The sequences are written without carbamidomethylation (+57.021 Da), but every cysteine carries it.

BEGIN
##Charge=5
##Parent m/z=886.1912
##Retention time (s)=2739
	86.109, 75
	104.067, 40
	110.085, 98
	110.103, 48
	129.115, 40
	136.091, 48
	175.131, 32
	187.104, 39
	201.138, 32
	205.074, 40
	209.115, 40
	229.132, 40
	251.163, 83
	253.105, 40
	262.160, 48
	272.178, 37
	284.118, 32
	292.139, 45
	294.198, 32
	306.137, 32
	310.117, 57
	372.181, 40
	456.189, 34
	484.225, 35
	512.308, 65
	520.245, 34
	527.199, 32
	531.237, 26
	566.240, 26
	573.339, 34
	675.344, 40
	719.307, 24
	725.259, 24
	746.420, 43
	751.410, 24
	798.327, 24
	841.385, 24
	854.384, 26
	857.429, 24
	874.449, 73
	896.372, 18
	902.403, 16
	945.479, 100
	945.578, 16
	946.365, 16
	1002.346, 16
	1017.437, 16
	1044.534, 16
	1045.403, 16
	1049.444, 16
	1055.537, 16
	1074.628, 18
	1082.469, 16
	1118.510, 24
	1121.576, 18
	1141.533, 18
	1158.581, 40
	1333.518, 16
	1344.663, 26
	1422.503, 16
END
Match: MGNANMIDSM[Oxidation]IHDGLWDAFNDYHM[Oxidation]GITADNVAQAYHISR
Match confidence: 15%
Other contenders: MGNANM[Oxidation]IDSMIHDGLWDAFNDYHM[Oxidation]GITADNVAQAYHISR (10%); MGNANM[Oxidation]IDSM[Oxidation]IHDGLWDAFNDYHMGITADNVAQAYHISR (10%); M[Oxidation]GNANMIDSMIHDGLWDAFNDYHM[Oxidation]GITADNVAQAYHISR (10%)
The fragments leave the site open.
Identified fragments (first sequence):
129.115  immonium R
262.160  y2
310.117  internal HDG
512.308  y4
675.344  y5
746.420  y6
857.429  y7-NH3
874.449  y7
945.479  y8
1044.534  y9
1141.533  y10-NH3
1158.581  y10
1344.663  y12

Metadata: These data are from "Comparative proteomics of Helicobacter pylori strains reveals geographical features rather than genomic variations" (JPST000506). Conditions of this sample: organism: Helicobacter pylori. Digestion: trypsin.